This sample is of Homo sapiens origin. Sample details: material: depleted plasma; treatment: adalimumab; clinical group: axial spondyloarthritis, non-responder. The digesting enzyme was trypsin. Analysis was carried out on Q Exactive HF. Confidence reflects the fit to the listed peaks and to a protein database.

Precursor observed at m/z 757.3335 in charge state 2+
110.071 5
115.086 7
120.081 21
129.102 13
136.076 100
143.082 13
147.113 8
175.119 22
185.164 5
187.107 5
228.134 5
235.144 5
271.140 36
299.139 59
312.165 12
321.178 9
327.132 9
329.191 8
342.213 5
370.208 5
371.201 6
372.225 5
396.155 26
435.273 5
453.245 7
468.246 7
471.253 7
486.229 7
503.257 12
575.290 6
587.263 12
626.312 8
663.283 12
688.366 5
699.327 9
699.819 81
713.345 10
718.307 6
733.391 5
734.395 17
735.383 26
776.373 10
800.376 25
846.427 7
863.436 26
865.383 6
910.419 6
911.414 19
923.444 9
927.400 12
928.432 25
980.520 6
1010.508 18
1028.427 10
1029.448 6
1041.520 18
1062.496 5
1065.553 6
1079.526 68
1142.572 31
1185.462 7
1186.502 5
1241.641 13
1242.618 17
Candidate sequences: unassigned
Precursor neutral mass: 1512.652 Da